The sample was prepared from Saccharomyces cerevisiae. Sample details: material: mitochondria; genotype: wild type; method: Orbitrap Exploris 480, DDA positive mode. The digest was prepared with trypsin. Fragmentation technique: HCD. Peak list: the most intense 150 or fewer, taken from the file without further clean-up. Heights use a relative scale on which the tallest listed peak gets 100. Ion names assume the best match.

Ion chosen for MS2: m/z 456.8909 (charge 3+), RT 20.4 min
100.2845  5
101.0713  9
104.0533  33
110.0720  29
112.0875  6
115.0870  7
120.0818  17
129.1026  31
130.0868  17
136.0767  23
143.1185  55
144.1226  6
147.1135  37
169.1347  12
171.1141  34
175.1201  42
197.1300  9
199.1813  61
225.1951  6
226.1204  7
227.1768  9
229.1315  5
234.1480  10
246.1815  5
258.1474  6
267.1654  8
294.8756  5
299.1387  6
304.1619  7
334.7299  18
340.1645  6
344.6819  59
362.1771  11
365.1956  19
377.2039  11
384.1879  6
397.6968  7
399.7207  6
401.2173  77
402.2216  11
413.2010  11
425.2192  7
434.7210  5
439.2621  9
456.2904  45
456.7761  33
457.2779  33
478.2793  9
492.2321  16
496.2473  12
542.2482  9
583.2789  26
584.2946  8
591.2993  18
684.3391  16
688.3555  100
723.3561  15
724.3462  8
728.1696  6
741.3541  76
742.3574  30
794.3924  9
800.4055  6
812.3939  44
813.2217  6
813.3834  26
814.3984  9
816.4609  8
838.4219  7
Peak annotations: 175.1201 -> y1 +R, 304.1619 -> y2 +E, 401.2173 -> y3 +P, 365.1956 -> b3 +LNH, 478.2793 -> b4 +L, 723.3561 -> b6 +MN, 384.1879 -> y3-NH3, 591.2993 -> b5-H2O, 104.0533 -> imm M, 110.0720 -> imm H, 112.0875 -> imm R-NH3, 402.2216 -> y3 iso1
Call: LNHLMNNMPER
Certainty: 0.99
Chemical formula: C56H93N19O17S2 | Calculated mass: 1367.6438 Da | Mass error: +5.1 ppm | Share of listed intensity explained: 20% | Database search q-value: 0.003 | Order not fixed by the main ion series: L1-H3, M5-N6, N7-M8